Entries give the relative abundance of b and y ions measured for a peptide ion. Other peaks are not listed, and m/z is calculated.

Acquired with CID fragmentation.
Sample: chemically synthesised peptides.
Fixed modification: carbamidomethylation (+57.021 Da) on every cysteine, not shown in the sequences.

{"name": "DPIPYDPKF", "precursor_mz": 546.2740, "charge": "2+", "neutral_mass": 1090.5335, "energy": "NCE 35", "data": [[213.087, 40, "b2"], [326.171, 380, "b3"], [383.692, 30, "y6^2"], [391.234, 600, "y3"], [440.234, 160, "y7^2"], [463.735, 20, "b8^2"], [488.761, 40, "y8^2"], [506.261, 10, "y4"], [669.324, 20, "y5"], [701.314, 540, "b6"], [766.377, 1000, "y6"], [879.461, 20, "y7"], [926.462, 20, "b8"]]}

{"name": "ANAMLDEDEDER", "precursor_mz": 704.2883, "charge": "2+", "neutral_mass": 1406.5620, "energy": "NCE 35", "data": [[257.124, 180, "b3"], [304.162, 120, "y2"], [388.165, 100, "b4"], [419.188, 60, "y3"], [501.249, 240, "b5"], [510.709, 20, "y8^2"], [548.231, 80, "y4"], [576.230, 70, "y9^2"], [611.748, 210, "y10^2"], [616.276, 120, "b6"], [663.258, 270, "y5"], [668.770, 50, "y11^2"], [745.319, 50, "b7"], [792.301, 220, "y6"], [860.345, 50, "b8"], [907.328, 1000, "y7"], [989.388, 30, "b9"], [1020.412, 750, "y8"], [1104.415, 100, "b10"], [1151.452, 250, "y9"], [1222.489, 110, "y10"], [1233.458, 20, "b11"]]}

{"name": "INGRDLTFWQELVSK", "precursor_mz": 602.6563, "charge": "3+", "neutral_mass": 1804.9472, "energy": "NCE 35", "data": [[221.132, 20, "b4^2"], [228.134, 50, "b2"], [234.145, 240, "y2"], [288.174, 10, "y5^2"], [333.213, 220, "y3"], [335.188, 40, "b6^2"], [352.203, 70, "y6^2"], [385.711, 60, "b7^2"], [441.257, 80, "b4"], [445.243, 880, "y7^2"], [446.297, 280, "y4"], [459.246, 160, "b8^2"], [518.777, 320, "y8^2"], [552.285, 460, "b9^2"], [556.284, 70, "b5"], [569.301, 120, "y9^2"], [575.340, 770, "y5"], [616.315, 200, "b10^2"], [625.843, 20, "y10^2"], [669.368, 130, "b6"], [680.836, 290, "b11^2"], [703.398, 1000, "y6"], [737.378, 390, "b12^2"], [761.407, 30, "y12^2"], [770.416, 410, "b7"], [786.912, 240, "b13^2"], [789.917, 580, "y13^2"], [830.428, 170, "b14^2"], [846.939, 450, "y14^2"], [889.478, 710, "y7"], [917.484, 530, "b8"], [1036.546, 170, "y8"], [1103.563, 70, "b9"], [1137.594, 20, "y9"]]}

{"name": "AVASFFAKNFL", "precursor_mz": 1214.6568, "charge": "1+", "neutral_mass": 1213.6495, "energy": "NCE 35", "data": [[476.250, 20, "b5"], [521.308, 100, "y4"], [592.345, 120, "y5"], [623.319, 70, "b6"], [694.356, 160, "b7"], [739.414, 110, "y6"], [822.451, 170, "b8"], [886.482, 70, "y7"], [936.494, 590, "b9"], [973.514, 100, "y8"], [1044.551, 90, "y9"], [1083.562, 1000, "b10"], [1143.620, 10, "y10"]]}

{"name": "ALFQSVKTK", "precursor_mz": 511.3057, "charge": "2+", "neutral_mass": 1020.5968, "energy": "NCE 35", "data": [[185.128, 120, "b2"], [248.160, 90, "y2"], [332.197, 50, "b3"], [345.711, 30, "y6^2"], [376.255, 80, "y3"], [419.245, 1000, "y7^2"], [460.255, 30, "b4"], [475.324, 230, "y4"], [547.287, 20, "b5"], [562.356, 400, "y5"], [646.356, 40, "b6"], [690.414, 280, "y6"], [774.451, 20, "b7"], [837.483, 400, "y7"], [875.499, 80, "b8"]]}

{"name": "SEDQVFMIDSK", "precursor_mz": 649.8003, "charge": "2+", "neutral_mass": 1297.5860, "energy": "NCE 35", "data": [[217.082, 100, "b2"], [234.145, 110, "y2"], [332.109, 70, "b3"], [349.172, 370, "y3"], [460.167, 100, "b4"], [462.256, 230, "y4"], [541.763, 170, "y9^2"], [559.236, 370, "b5"], [593.296, 320, "y5"], [606.284, 10, "y10^2"], [706.304, 130, "b6"], [740.365, 1000, "y6"], [837.345, 130, "b7"], [839.433, 290, "y7"], [950.429, 300, "b8"], [967.492, 100, "y8"], [1065.456, 110, "b9"], [1082.519, 370, "y9"], [1152.488, 20, "b10"]]}

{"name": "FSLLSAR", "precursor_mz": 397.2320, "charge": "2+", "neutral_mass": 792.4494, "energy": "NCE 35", "data": [[175.119, 20, "y1"], [235.108, 500, "b2"], [246.156, 60, "y2"], [280.182, 80, "y5^2"], [333.188, 540, "y3"], [348.192, 100, "b3"], [446.272, 600, "y4"], [461.276, 200, "b4"], [548.308, 20, "b5"], [559.356, 1000, "y5"], [646.388, 150, "y6"]]}

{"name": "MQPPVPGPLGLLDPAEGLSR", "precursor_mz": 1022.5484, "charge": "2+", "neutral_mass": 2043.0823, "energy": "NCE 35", "data": [[553.280, 20, "b5"], [729.389, 100, "y7"], [746.412, 30, "y15^2"], [844.416, 10, "y8"], [892.999, 1000, "y18^2"], [1315.708, 30, "b13"], [1491.817, 120, "y15"], [1784.990, 10, "y18"]]}

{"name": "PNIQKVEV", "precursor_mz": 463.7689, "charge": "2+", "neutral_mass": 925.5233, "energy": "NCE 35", "data": [[212.103, 120, "b2"], [247.129, 70, "y2"], [301.679, 20, "y5^2"], [325.187, 60, "b3"], [340.708, 50, "b6^2"], [346.197, 40, "y3"], [358.221, 20, "y6^2"], [405.229, 970, "b7^2"], [453.246, 60, "b4"], [474.292, 40, "y4"], [581.341, 30, "b5"], [602.351, 100, "y5"], [680.409, 90, "b6"], [715.435, 1000, "y6"], [809.452, 210, "b7"], [829.478, 40, "y7"]]}

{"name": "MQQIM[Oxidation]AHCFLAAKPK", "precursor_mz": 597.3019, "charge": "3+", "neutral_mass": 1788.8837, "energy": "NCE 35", "data": [[244.166, 30, "y2"], [257.671, 10, "y5^2"], [260.106, 100, "b2"], [372.261, 40, "y3"], [388.165, 40, "b3"], [443.298, 30, "y4"], [467.763, 20, "y8^2"], [501.249, 30, "b4"], [508.709, 30, "b8^2"], [514.335, 60, "y5"], [536.292, 60, "y9^2"], [571.811, 80, "y10^2"], [582.243, 100, "b9^2"], [627.419, 40, "y6"], [638.785, 40, "b10^2"], [645.328, 140, "y11^2"], [648.284, 20, "b5"], [674.304, 30, "b11^2"], [701.870, 320, "y12^2"], [709.823, 20, "b12^2"], [719.321, 20, "b6"], [765.900, 1000, "y13^2"], [774.487, 50, "y7"], [822.396, 40, "b14^2"], [829.929, 170, "y14^2"], [934.518, 20, "y8"]]}

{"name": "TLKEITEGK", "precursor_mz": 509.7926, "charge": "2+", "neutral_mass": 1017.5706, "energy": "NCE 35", "data": [[204.134, 250, "y2"], [215.139, 100, "b2"], [333.177, 30, "y3"], [343.234, 30, "b3"], [402.727, 1000, "y7^2"], [434.225, 150, "y4"], [459.269, 170, "y8^2"], [472.277, 150, "b4"], [547.309, 240, "y5"], [585.361, 80, "b5"], [676.351, 660, "y6"], [686.408, 40, "b6"], [804.446, 830, "y7"], [815.451, 250, "b7"], [872.472, 40, "b8"]]}

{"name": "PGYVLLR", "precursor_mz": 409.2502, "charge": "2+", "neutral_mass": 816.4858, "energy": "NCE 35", "data": [[155.081, 350, "b2"], [175.119, 130, "y1"], [288.203, 210, "y2"], [318.145, 540, "b3"], [332.213, 40, "y5^2"], [360.724, 30, "y6^2"], [401.287, 860, "y3"], [417.213, 90, "b4"], [500.355, 740, "y4"], [530.297, 120, "b5"], [643.381, 70, "b6"], [663.419, 830, "y5"], [720.440, 1000, "y6"]]}

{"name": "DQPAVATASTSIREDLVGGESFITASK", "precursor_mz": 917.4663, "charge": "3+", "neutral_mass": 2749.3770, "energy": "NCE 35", "data": [[305.182, 30, "y3"], [341.146, 20, "b3"], [406.230, 70, "y4"], [412.183, 20, "b4"], [470.243, 10, "y9^2"], [498.753, 10, "y10^2"], [511.251, 60, "b5"], [519.314, 50, "y5"], [548.288, 40, "y11^2"], [582.288, 40, "b6"], [604.830, 10, "y12^2"], [649.839, 50, "b13^2"], [662.343, 20, "y13^2"], [666.382, 110, "y6"], [683.336, 20, "b7"], [726.864, 30, "y14^2"], [753.414, 180, "y7"], [754.373, 120, "b8"], [771.873, 80, "b15^2"], [804.915, 100, "y15^2"], [828.415, 340, "b16^2"], [841.405, 50, "b9"], [861.457, 50, "y16^2"], [877.950, 600, "b17^2"], [882.457, 150, "y8"], [904.973, 210, "y17^2"], [906.460, 220, "b18^2"], [934.971, 100, "b19^2"], [939.478, 160, "y9"], [942.453, 10, "b10"], [955.497, 70, "y18^2"], [996.500, 470, "y10"], [999.013, 140, "y19^2"], [999.492, 190, "b20^2"], [1029.485, 30, "b11"], [1034.531, 160, "y20^2"], [1043.008, 140, "b21^2"], [1085.055, 230, "y21^2"], [1095.568, 200, "y11"], [1116.543, 80, "b22^2"], [1120.574, 440, "y22^2"], [1142.569, 20, "b12"], [1170.108, 190, "y23^2"], [1173.085, 130, "b23^2"], [1205.627, 90, "y24^2"], [1208.652, 40, "y12"], [1223.608, 150, "b24^2"], [1254.153, 1000, "y25^2"], [1259.127, 60, "b25^2"], [1302.643, 130, "b26^2"], [1318.182, 20, "y26^2"], [1655.823, 20, "b16"], [1754.892, 30, "b17"]]}

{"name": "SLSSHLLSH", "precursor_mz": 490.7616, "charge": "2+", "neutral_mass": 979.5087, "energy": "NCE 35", "data": [[156.077, 570, "y1"], [201.123, 190, "b2"], [235.142, 140, "y4^2"], [243.109, 260, "y2"], [256.627, 10, "b5^2"], [288.155, 70, "b3"], [303.672, 100, "y5^2"], [313.169, 20, "b6^2"], [347.188, 110, "y6^2"], [356.193, 190, "y3"], [369.711, 30, "b7^2"], [375.187, 30, "b4"], [390.704, 1000, "y7^2"], [413.227, 50, "b8^2"], [447.246, 450, "y8^2"], [469.277, 670, "y4"], [512.246, 90, "b5"], [606.336, 230, "y5"], [625.330, 250, "b6"], [693.368, 260, "y6"], [738.414, 300, "b7"], [780.400, 670, "y7"], [825.446, 560, "b8"]]}